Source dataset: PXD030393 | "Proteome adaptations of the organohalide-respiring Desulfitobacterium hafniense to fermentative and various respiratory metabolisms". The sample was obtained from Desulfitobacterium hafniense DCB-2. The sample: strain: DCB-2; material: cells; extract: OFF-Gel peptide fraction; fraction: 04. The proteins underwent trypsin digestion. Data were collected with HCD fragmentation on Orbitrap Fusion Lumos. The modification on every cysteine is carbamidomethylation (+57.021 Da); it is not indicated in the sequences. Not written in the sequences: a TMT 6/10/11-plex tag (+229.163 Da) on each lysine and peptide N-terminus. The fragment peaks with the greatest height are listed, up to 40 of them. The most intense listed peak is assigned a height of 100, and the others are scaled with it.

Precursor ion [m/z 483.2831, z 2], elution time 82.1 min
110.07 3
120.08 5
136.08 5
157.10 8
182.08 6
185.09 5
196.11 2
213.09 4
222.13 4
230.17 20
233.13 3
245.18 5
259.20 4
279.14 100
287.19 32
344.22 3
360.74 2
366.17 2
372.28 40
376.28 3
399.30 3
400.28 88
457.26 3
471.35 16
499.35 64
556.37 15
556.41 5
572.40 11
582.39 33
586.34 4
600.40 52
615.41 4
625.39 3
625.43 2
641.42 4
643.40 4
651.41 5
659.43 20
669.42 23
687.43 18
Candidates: {"GIVTSPY": "very high"}
Elemental formula: C42[13C]4H73N8[15N]O13
Calculated mass: 964.5432 Da
Precursor error: +8.7 ppm
Matched intensity: 87%
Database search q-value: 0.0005
Organism: Desulfitobacterium hafniense
Ion assignments:
ion	m/z
y2	279.14
b2	400.28
b3	499.35
b4	600.40
a2	372.28
b4-H2O	582.39
b1	287.19
b5-H2O	669.42
tag ion	230.17
a5	659.43
b5	687.43
a3	471.35
a4	572.40
SP-CO internal	157.10
y1	182.08
Y immonium	136.08
SP internal	185.09
a1	259.20
y3	366.17